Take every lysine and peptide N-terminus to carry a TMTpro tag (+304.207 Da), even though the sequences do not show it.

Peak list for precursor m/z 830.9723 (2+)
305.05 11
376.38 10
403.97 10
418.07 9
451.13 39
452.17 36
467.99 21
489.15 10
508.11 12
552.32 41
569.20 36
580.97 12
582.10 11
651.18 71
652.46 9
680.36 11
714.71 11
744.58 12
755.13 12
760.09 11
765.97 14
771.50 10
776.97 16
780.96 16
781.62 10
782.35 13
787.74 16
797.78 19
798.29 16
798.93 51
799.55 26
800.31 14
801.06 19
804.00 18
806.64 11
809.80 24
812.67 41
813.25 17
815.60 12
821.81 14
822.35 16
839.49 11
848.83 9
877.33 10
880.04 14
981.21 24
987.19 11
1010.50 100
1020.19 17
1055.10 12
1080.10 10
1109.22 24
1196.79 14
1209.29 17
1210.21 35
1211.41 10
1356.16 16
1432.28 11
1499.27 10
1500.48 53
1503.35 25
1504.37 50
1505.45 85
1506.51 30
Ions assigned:
| m/z | ion |
|---|---|
| 451.13 | y_1 |
| 552.32 | y_2 |
| 651.18 | y_3 |
| 880.04 | y_5 |
| 981.21 | y_6 |
| 1209.29 | y_8 |
| 580.97 | b_2 |
| 680.36 | b_3 |
| 1010.50 | b_6 |
| 1109.22 | b_7 |
| 1210.21 | b_8 |
| 877.33 | b_5-H2O |
| 821.81 | parent-H2O(2+) |
Call: FEVTNDVTK
Estimated probability: 0.99
Mods: only the fixed ones
Calculated monoisotopic mass: 1659.9329 Da
Cleavages seen: 7 of 8
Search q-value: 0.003
Precursor neutral mass: 1659.930 Da
Cleavage: one end was not made by the enzyme

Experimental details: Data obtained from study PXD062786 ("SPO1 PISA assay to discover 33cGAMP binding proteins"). The sample was sourced from Bacillus phage SPO1. The enzyme used for digestion was trypsin. Acquisition: CID on Orbitrap Eclipse. Fragment tolerance: 0.5 m/z.